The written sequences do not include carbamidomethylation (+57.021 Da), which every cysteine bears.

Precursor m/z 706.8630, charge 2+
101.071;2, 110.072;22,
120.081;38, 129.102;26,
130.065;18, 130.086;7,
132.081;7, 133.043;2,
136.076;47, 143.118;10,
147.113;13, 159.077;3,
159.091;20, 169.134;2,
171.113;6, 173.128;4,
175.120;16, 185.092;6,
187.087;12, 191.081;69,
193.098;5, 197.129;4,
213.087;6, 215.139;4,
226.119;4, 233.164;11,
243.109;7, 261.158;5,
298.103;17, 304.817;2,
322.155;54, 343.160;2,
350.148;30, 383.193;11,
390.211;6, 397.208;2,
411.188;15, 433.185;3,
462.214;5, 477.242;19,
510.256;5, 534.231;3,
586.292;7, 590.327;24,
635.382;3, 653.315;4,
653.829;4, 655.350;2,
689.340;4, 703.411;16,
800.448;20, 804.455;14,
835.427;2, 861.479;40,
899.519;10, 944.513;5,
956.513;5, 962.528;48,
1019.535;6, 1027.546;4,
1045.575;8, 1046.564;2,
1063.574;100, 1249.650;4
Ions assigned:
* 175.120 = y(1)+
* 390.211 = y(3)+
* 477.242 = y(4)+
* 590.327 = y(5)+
* 703.411 = y(6)+
* 804.455 = y(7)+
* 861.479 = y(8)+
* 962.528 = y(9)+
* 1063.574 = y(10)+
* 1249.650 = y(11)+
* 350.148 = b(2)+
* 944.513 = y(9)-H2O+
* 1045.575 = y(10)-H2O+
* 433.185 = b(3)-H2O+
* 534.231 = b(4)-H2O+
* 322.155 = a(2)+
* 159.077 = internal-TG
* 197.129 = internal-TI-H2O
* 215.139 = internal-TI
* 101.071 = Q immonium
* 136.076 = Y immonium
* 159.091 = W immonium
Peptide call: YWTTGTIISSQR
Chance of being right: 0.99
Other candidates: none
Calculated monoisotopic mass: 1411.7096 Da; Mass error: +1.3 ppm; Intensity explained: 53%; Source protein: Epoxide hydrolase 1 (EPHX1, P07099); Precursor neutral mass: 1411.711 Da; Order taken from the database: S10-Q11

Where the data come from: The sample originates from Homo sapiens. Conditions of this sample: material: liver tissue; method: LC-MS/MS, Q Exactive HF. How were the ions fragmented? By HCD.